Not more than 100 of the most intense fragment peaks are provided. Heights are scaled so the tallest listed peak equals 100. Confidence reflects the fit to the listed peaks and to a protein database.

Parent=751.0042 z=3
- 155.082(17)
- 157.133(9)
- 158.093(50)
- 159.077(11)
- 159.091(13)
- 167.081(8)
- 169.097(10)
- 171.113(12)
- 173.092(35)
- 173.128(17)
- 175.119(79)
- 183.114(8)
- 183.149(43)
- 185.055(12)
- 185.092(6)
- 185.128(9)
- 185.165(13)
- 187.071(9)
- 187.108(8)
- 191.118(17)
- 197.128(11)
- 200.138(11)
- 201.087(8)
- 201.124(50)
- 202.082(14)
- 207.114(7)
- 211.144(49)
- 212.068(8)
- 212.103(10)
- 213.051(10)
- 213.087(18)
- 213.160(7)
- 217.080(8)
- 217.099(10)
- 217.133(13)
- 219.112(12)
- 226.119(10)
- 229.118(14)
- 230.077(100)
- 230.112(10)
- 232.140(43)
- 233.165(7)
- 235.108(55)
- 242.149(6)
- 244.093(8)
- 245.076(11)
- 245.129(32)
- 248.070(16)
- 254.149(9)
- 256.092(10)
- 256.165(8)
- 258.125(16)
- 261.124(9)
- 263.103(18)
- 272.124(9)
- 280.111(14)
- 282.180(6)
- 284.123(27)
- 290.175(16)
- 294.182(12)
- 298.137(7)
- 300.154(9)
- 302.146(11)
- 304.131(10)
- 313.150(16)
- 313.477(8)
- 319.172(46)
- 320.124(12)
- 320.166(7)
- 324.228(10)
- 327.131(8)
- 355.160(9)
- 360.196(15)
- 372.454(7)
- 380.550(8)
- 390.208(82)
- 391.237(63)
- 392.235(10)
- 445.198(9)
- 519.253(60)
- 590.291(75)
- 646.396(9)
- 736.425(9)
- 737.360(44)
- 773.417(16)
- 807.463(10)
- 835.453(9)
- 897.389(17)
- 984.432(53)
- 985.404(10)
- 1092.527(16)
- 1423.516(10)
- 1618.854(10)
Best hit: FDGTAATVEDFLSC(+57.02)FAEASGR
P(correct): 99%
Alternatives: n/a
Formula: C97H143N25O35S | Calculated monoisotopic mass: 2249.9899 Da | Precursor mass error: +0.4 ppm | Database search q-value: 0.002 | Stretches of unproven order: F1-D2, T4-L12
Peak annotations: 158.093 = y1-NH3, 175.119 = y1, 212.103 = internal-GTA-H2O, 230.112 = internal-GTA, 232.140 = y2, 235.108 = a2, 263.103 = b2, 272.124 = internal-AEA, 302.146 = y3-NH3, 319.172 = y3, 320.124 = b3, 390.208 = y4, 519.253 = y5, 590.291 = y6, 737.360 = y7, 897.389 = y8, 984.432 = y9

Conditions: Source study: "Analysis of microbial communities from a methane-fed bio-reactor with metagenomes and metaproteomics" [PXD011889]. Experimental condition: organism: bioreactor microbial community (Methylocystis, Pseudoxanthomonas, Meiothermus); treatment: methane with selenate as electron acceptor. Digestion was done with trypsin. Peptides were fragmented with HCD and the spectra were recorded on Q Exactive Plus.